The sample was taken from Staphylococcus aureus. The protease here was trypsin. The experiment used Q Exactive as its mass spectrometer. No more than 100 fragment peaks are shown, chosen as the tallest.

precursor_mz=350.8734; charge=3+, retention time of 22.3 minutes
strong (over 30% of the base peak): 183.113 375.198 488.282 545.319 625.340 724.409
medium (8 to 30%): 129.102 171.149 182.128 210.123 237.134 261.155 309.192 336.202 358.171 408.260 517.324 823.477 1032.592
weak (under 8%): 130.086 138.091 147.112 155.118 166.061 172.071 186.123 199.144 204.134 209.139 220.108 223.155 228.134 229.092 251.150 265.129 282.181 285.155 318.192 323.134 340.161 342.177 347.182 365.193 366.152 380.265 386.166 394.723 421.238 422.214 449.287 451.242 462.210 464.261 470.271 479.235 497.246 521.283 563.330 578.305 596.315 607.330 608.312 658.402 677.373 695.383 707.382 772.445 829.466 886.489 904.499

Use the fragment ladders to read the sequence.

Precursor neutral mass is 1049.598 Da (m/z 350.8734, charge state 3+).

y ions: C-terminus first, starting mass water plus a proton (19.018):
y1 147.112: +128.094 = K
y2 204.134: +57.022 = G
y3 261.155: +57.021 = G
y4 375.198: +114.043 = N
y5 488.282: +113.084 = L/I
y6 625.340: +137.058 = H
y7 724.409: +99.069 = V
y8 823.477: +99.068 = V
Last y -> MH+ (whole peptide): 227.13 = perhaps A + R, or L/I + N, or Q + V (order unknown)

b series, N-terminal residue first, counted from a proton (1.007):
b2 228.134: +227.127 = perhaps A + R, or L/I + N, or Q + V (order unknown)
b ion 563.330: +335.196 = a gap, not read here
b ion 904.499: +341.169 = a gap, not read here
Step from the last b ion to MH+ less water: 128.10 = K

Result: <gap 227.127>VVHLNGGK, incomplete where a mass is shown. Read L as L or I.

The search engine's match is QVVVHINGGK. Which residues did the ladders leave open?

QV weighs 227.127, for the gap of 227.127.
Peptide mass: 1049.598 Da (calculated).

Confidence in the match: confident
Peak annotations: 147.112: y1+ | 204.134: y2+ | 261.155: y3+ | 375.198: y4+ | 488.282: y5+ | 625.340: y6+ | 724.409: y7+ | 823.477: y8+ | 228.134: b2+ | 563.330: b5+ | 904.499: b9+ | 129.102: y1-H2O+ | 130.086: y1-NH3+ | 186.123: y2-H2O+ | 358.171: y4-NH3+ | 608.312: y6-NH3+ | 707.382: y7-NH3+ | 210.123: b2-H2O+ | 309.192: b3-H2O+ | 408.260: b4-H2O+ | 545.319: b5-H2O+ | 658.402: b6-H2O+ | 772.445: b7-H2O+ | 829.466: b8-H2O+ | 886.489: b9-H2O+ | 171.149: internal-VV-CO | 172.071: internal-NG | 199.144: internal-VV | 209.139: internal-VH-CO | 223.155: internal-HI-CO | 229.092: internal-NGG | 237.134: internal-VH | 251.150: internal-HI | 285.155: internal-ING | 336.202: internal-VVH | 342.177: internal-INGG | 365.193: internal-HIN | 422.214: internal-HING | 449.287: internal-VVHI | 464.261: internal-VHIN